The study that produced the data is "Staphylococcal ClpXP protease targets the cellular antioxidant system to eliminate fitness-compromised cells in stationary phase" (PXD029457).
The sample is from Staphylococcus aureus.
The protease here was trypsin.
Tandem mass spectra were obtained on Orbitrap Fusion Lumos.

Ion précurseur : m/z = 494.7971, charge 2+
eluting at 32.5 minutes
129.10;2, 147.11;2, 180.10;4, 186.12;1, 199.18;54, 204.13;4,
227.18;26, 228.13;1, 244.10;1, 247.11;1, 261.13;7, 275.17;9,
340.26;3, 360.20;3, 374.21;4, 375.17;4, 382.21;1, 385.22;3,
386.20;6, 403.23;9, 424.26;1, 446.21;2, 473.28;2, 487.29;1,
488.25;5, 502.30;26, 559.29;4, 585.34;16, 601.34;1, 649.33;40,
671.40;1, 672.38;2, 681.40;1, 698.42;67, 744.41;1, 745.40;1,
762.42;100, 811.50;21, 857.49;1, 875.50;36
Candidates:
- ILLM[Oxidation]VQAGK | 99%
Chemical formula: C44H81N11O12S; Calculated mass: 987.5787 Da; Intensity explained: 96%; Cleavages seen: 8 of 8; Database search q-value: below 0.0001; Protein: 6-phosphogluconate dehydrogenase, decarboxylating (gnd, Q931R3); Precursor neutral mass: 987.580 Da; Residues whose order the peaks leave open: none
Ions assigned: 147.11 y1; 204.13 y2; 275.17 y3; 403.23 y4; 502.30 y5; 649.33 y6; 762.42 y7; 875.50 y8; 227.18 b2; 340.26 b3; 487.29 b4; 129.10 y1-H2O; 186.12 y2-H2O; 385.22 y4-H2O; 386.20 y4-NH3; 585.34 y6-CH4SO; 698.42 y7-CH4SO; 811.50 y8-CH4SO; 199.18 a2; 228.13 internal VQ; 247.11 internal M[Oxidation]V; 261.13 internal LM[Oxidation]; 360.20 internal LM[Oxidation]V; 374.21 internal LLM[Oxidation]; 375.17 internal M[Oxidation]VQ; 446.21 internal M[Oxidation]VQA; 473.28 internal LLM[Oxidation]V; 488.25 internal LM[Oxidation]VQ